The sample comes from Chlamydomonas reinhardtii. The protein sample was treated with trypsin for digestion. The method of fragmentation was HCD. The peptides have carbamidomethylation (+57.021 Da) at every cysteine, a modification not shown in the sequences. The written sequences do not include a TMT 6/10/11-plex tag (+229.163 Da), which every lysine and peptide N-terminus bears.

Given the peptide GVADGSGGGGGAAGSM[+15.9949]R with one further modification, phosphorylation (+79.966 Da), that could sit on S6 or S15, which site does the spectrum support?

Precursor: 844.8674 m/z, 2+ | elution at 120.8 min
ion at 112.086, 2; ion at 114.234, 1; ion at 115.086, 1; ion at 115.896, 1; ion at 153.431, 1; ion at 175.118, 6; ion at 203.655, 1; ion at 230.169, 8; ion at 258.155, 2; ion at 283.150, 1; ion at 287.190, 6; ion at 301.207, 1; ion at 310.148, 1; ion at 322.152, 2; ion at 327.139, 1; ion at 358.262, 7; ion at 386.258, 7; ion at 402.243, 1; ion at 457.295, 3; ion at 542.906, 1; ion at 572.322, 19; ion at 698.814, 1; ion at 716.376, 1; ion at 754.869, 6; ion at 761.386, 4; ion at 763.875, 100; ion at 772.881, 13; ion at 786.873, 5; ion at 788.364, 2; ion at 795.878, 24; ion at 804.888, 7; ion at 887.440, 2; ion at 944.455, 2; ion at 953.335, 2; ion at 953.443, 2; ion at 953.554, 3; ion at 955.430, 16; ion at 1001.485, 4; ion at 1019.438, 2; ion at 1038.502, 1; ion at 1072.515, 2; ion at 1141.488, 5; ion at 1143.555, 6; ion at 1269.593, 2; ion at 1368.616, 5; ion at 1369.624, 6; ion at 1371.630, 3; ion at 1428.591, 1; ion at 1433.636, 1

The modification is on S15: GVADGSGGGGGAAGS[+79.9663]M[+15.9949]R. b11 at 1001.485, b12 at 1072.515 and b13 at 1143.555 can be matched with the modification on S15, but not with it on S6.

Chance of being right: 99%
Assignments:
112.086  immonium R-NH3
175.118  y1
230.169  tag ion
258.155  y2-CH4SO
287.190  b1
322.152  y2
358.262  a2
386.258  b2
457.295  b3
572.322  b4
716.376  b6
795.878  parent-H3PO4^2
887.440  b9
944.455  b10
1001.485  b11
1019.438  y13-H3PO4
1072.515  b12
1143.555  b13
1269.593  b15-H3PO4